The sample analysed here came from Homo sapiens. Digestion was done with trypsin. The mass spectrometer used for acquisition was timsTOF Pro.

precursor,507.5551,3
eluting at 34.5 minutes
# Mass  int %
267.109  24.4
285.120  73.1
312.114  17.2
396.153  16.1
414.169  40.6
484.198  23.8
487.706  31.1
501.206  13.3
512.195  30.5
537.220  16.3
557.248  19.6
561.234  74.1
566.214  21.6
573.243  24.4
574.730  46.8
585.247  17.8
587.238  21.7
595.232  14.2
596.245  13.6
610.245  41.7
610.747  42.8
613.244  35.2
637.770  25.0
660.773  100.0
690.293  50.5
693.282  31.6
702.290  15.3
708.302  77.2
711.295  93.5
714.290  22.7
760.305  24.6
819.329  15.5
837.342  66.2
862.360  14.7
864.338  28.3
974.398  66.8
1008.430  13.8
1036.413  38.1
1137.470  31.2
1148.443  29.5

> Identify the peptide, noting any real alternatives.
VTTAC[+71.0371]HEFFEHE, probability 99%

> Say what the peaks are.
ion	m/z
y2-H2O	267.109
y2	285.120
int. C[+71.0371]H	312.114
y3-H2O	396.153
y3	414.169
int. TAC[+71.0371]H	484.198
y7^2	487.706
int. AC[+71.0371]HE	512.195
y4	561.234
y8^2	574.730
y9^2	610.245
y9^2 iso1	610.747
y10^2	660.773
y5-H2O	690.293
y11-H2O^2	702.290
y5	708.302
y11^2	711.295
y6-H2O	819.329
y6	837.342
y7	974.398
y8	1148.443

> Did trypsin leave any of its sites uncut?
No.